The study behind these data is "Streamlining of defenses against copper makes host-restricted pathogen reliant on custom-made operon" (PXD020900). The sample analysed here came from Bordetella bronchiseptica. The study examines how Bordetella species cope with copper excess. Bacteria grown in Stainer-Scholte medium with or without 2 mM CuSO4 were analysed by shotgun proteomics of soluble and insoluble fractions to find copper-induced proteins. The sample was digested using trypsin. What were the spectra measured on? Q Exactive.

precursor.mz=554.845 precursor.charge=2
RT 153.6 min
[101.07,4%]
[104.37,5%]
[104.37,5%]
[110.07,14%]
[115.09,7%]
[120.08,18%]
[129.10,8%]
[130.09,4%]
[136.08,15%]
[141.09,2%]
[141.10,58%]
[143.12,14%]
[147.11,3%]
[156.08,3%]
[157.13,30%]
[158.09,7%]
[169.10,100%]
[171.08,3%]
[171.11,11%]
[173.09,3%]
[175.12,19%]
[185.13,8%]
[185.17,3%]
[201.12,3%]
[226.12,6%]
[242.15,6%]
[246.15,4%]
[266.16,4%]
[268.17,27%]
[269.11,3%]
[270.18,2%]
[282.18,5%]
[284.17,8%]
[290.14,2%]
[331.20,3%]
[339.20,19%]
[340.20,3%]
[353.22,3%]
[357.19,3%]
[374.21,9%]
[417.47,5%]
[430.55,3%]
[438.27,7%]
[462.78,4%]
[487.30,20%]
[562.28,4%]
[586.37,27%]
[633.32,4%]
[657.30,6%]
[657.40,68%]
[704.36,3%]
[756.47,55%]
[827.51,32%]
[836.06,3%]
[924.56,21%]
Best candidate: ALPAVAVLQAR
Confidence: confident, 99%
Chemical formula: C50H89N15O13
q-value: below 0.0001
Species: Bordetella bronchiseptica
Residues whose order the peaks leave open: A1-L2
Fragment matches: Q immonium 101.07; int. PA-CO 141.10; int. AV-CO 143.12; a2 157.13; y1-NH3 158.09; int. PA 169.10; int. AV 171.11; y1 175.12; b2 185.13; int. LQ 242.15; y2 246.15; int. PAV 268.17; int. VAV 270.18; b3 282.18; int. PAVA 339.20; b4 353.22; y3-NH3 357.19; y3 374.21; int. PAVAV 438.27; y9^2+ 462.78; y4 487.30; y5 586.37; y6 657.40; y7 756.47; y8 827.51; y9 924.56